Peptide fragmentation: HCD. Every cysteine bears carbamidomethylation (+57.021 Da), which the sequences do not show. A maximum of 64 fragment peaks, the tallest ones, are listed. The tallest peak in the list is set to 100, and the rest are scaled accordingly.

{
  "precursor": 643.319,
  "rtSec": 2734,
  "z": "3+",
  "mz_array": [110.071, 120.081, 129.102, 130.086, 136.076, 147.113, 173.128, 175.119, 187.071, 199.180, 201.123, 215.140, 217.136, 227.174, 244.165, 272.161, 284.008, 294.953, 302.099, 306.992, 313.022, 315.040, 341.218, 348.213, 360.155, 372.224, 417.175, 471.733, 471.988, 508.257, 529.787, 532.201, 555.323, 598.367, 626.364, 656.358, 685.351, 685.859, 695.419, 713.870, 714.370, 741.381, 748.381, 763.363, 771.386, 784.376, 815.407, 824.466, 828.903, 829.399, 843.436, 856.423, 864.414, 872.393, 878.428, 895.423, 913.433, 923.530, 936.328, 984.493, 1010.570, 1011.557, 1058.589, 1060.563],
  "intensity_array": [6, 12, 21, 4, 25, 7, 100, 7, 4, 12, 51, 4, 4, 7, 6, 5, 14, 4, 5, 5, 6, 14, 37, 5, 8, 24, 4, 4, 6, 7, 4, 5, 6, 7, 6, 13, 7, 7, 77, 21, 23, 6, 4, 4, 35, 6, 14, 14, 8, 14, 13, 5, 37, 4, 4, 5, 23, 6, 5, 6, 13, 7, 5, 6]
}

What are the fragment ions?
173.128 (a(2)), 695.419 (y(6)), 201.123 (b(2)), 864.414 (y(16)^2), 771.386 (y(14)^2), 714.370 (y(13)^2 M+1), 713.870 (y(13)^2), 829.399 (y(15)^2 M+1), 824.466 (y(7)), 1010.570 (y(9)), 120.081 (imm F), 360.155 (int(PFD)), 828.903 (y(15)^2), 598.367 (y(5)), 685.351 (y(12)^2), 923.530 (y(8)), 244.165 (a(3)), 856.423 (b(16)^2), 302.099 (int(ADD)), 348.213 (y(6)^2), 272.161 (b(3)), 417.175 (int(DGPF)), 187.071 (int(AD))

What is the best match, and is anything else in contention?
1) SLADDGPFDSVEPPKRPT (very high, 99%)

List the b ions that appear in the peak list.
b2, b3 and b16.